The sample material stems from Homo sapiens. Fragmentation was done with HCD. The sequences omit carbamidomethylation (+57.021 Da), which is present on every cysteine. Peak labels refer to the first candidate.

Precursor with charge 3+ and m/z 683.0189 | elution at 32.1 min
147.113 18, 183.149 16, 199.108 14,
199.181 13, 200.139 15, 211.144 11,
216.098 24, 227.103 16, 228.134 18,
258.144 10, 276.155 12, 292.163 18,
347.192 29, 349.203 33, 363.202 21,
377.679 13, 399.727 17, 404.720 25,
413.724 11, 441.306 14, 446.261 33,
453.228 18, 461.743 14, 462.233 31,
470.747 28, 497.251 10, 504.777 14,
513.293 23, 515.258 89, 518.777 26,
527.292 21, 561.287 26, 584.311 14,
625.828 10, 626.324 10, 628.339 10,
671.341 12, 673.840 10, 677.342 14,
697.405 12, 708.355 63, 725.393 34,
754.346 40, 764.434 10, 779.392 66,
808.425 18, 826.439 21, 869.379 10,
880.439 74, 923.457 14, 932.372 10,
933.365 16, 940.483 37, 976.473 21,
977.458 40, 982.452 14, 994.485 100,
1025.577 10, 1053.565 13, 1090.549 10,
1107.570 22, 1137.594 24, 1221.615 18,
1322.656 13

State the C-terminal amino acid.
K (lysine).

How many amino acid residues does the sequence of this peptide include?
The peptide is 18 residues long.

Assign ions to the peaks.
y1 +K 147.113; y2 +E 276.155; y3 +A 347.192; y4 +V 446.261; y5 +D 561.287; y6 +F 708.355; y7 +A 779.392; y8 +T 880.439; y9 +N 994.485; y10 +L 1107.570; y11 +N 1221.615; y12 +T 1322.656; b4 515.258; b6 +PL 725.393; b6^2 363.202; b7 +T 826.439; b7^2 413.724; b8 +N 940.483; b8^2 470.747; b9 +L 1053.565; b9^2 527.292; b10^2 +N 584.311; y2-H2O 258.144; y9-H2O 976.473; y9-NH3 977.458; y10-NH3 1090.549; b4-H2O 497.251; b7-H2O 808.425; b7-H2O^2 404.720; b8-NH3 923.457; b8-H2O^2 461.743; b8-NH3^2 462.233; b9-NH3^2 518.777; b11-H2O^2 625.828; b11-NH3^2 626.324; a9 1025.577; precursor-NH3^3 677.342; PL-CO internal 183.149; NL-CO internal 200.139; PL internal 211.144; TN internal 216.098; NL internal 228.134

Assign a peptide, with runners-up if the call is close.
RKDDPLTNLNTAFDVAEK 0.99

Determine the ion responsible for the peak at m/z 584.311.
The peak at m/z 584.311 is the ion b10^2, which here means the first 10 residues (RKDDPLTNLN), charge 2+.

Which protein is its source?
Alpha-actinin-1 (ACTN1, P12814), residues 197 to 214.

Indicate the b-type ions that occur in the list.
b4, b6, b7, b8, b9 and b10.

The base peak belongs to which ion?
m/z 994.485 corresponds to y9, i.e. the last 9 residues (NTAFDVAEK), charge 1+.